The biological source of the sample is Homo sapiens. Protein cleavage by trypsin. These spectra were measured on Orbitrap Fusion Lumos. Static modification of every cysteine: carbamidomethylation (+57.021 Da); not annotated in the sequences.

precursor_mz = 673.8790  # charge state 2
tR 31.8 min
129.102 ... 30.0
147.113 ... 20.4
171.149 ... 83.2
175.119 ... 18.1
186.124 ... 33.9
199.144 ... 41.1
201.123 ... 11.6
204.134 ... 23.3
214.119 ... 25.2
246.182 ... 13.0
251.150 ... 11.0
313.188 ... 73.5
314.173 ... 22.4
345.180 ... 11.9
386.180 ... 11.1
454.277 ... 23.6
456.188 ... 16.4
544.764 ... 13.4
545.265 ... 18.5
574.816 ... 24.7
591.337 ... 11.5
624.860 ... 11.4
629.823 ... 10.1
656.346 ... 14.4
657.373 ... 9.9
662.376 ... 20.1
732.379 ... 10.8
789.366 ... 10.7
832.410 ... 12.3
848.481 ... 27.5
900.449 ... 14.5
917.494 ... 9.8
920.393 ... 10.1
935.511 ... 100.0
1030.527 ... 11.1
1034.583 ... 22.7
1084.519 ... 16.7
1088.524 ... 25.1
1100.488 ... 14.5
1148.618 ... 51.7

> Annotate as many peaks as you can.
- 129.102: y1-18
- 147.113: y1
- 171.149: a2
- 186.124: y2-18
- 199.144: b2
- 204.134: y2
- 214.119: int(VN)
- 251.150: int(HI)
- 313.188: b3
- 345.180: int(SSVA)
- 454.277: y4
- 574.816: y11^2
- 591.337: y5
- 662.376: y6
- 848.481: y8
- 917.494: y9-18
- 935.511: y9
- 1034.583: y10
- 1148.618: y11

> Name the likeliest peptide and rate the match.
VVNVSSVAHHIGK 99%

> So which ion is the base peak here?
The peak at m/z 935.511 is the ion y9, which here means the last 9 residues (SSVAHHIGK), charge 1+.